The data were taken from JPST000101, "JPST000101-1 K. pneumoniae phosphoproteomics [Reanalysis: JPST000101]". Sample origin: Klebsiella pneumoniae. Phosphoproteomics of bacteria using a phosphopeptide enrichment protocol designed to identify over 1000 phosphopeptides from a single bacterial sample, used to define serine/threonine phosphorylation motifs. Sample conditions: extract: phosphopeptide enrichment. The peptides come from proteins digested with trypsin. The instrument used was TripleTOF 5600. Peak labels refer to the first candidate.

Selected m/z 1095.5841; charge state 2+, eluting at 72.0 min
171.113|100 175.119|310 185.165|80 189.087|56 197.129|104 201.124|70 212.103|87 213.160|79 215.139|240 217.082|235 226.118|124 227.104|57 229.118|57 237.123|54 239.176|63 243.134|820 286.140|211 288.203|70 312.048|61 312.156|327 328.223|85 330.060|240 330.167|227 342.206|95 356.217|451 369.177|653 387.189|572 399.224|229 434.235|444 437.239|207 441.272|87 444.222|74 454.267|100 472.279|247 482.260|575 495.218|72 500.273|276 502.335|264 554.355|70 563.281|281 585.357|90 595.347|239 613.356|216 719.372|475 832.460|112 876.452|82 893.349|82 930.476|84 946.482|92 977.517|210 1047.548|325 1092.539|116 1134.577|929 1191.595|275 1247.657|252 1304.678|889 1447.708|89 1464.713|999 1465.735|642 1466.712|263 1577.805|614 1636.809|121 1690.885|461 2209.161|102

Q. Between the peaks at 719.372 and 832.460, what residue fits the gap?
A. The peaks are 113.088 apart, matching leucine or isoleucine (L/I) with residue mass 113.084.

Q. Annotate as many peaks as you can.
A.
175.119 y1
434.235 y4
563.281 y5
719.372 y7
832.460 y8
946.482 y9
1047.548 y10
1134.577 y11
1247.657 y12
1304.678 y13
1464.713 y14
1577.805 y15
1690.885 y16
171.113 b2
286.140 b3
387.189 b4
500.273 b5
613.356 b6
1447.708 y14-NH3
369.177 b4-H2O
482.260 b5-H2O
595.347 b6-H2O
472.279 a5
189.087 ST internal
197.129 TI-H2O internal
201.124 IS internal
215.139 TI internal
217.082 DT internal
229.118 ID internal
312.156 IDT-H2O internal
328.223 TII internal
330.167 IDT internal
399.224 IGVE internal

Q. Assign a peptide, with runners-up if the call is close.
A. GIDTIILC(cam)GISTNIGVESTAR (90%)

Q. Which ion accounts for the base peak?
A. mz=1464.713; ion=y14; description=the last 14 residues (CGISTNIGVESTAR), charge 1+

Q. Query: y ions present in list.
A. y1, y4, y5, y7, y8, y9, y10, y11, y12, y13, y14, y15 and y16.

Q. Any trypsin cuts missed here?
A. No site was missed.